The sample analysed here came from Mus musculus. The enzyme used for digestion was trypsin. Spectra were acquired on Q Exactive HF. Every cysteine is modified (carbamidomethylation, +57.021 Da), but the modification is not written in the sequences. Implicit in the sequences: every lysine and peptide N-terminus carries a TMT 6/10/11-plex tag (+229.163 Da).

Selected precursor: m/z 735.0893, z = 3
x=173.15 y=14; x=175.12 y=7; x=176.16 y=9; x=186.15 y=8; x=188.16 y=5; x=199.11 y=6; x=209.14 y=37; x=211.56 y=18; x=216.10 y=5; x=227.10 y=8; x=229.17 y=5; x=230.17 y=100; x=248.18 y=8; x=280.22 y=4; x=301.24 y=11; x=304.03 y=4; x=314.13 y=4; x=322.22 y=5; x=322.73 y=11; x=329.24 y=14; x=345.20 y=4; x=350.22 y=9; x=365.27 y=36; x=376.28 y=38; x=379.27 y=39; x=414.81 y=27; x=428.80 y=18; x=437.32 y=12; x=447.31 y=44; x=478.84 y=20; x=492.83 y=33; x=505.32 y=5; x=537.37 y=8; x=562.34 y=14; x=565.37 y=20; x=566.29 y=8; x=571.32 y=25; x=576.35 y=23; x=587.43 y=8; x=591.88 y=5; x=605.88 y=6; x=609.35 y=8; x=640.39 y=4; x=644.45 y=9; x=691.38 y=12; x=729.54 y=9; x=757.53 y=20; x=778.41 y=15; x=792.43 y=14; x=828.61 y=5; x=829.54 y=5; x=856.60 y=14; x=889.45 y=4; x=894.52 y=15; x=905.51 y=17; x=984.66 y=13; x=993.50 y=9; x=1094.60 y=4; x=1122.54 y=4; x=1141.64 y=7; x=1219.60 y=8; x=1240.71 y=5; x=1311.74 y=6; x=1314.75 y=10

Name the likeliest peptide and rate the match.
  KGLVQPESQSEDAK | 0.99

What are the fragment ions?
intact tag = 230.17; internal PES = 314.13; b2++ = 322.73; y1 = 376.28; b3++ = 379.27; b4++ = 428.80; y2 = 447.31; b5++ = 492.83; y3 = 562.34; b1 = 587.43; b7++ = 605.88; b8-H2O++ = 640.39; b2 = 644.45; y4 = 691.38; a3 = 729.54; b3 = 757.53; y5 = 778.41; a4 = 828.61; b4 = 856.60; y6-NH3 = 889.45; b5 = 984.66; y7 = 993.50; y8 = 1122.54; y9 = 1219.60

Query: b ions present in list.
b1, b2, b3, b4, b5 and b7.

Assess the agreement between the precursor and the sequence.
Using the theoretical m/z of 735.0894, one obtains an error of -0.2 ppm.

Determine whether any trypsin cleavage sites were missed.
Cleavage did not occur after K1; the total is 1.